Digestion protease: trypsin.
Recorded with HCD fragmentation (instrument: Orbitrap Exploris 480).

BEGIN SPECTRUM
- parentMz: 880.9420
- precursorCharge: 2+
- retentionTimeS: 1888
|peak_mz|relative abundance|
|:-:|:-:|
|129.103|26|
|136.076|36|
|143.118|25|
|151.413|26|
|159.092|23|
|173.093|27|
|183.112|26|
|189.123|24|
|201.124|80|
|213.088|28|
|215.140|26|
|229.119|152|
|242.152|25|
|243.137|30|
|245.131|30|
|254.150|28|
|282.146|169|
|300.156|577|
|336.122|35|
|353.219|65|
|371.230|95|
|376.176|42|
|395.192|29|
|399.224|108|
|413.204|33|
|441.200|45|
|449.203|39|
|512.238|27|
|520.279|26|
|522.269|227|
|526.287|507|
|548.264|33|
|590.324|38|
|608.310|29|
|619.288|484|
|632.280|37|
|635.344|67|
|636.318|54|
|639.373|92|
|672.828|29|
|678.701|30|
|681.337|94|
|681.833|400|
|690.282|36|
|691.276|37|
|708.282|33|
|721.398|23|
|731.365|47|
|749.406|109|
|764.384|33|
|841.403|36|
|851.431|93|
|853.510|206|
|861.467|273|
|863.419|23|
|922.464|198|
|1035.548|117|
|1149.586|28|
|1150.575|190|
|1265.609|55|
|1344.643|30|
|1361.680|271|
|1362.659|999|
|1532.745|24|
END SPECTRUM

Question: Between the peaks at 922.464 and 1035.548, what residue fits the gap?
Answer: With a residue mass of 113.084, leucine or isoleucine (L/I) matches the gap of 113.084.

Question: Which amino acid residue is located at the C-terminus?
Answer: It is arginine (R).

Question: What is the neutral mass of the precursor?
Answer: Neutral mass = 2 × (m/z − 1.00728) = 1759.869 Da.

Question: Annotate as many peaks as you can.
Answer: y4 = 522.269, y5 +I = 635.344, y7 +SE = 851.431, y8 +A = 922.464, y9 +L = 1035.548, y10 +N[Deamidated] = 1150.575, y11 +D = 1265.609, y12 +P = 1362.659, y12++ = 681.833, y13++ +V = 731.365, y14 +A = 1532.745, b2 +EV = 229.119, b3 +A = 300.156, b4 +V = 399.224, y12-H2O = 1344.643, y12-H2O++ = 672.828, b3-H2O = 282.146, a2 = 201.124, a4 = 371.230, internal-PD = 213.088, internal-PDN[Deamidated]L = 441.200, internal-PDN[Deamidated]LA = 512.238, imm. Y = 136.076

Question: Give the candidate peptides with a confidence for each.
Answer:
#1 EVAVPDN[Deamidated]LASEIPSYR (almost certain)

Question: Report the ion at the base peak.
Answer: m/z 1362.659: y12, the last 12 residues (PDNLASEIPSYR), charge 1+.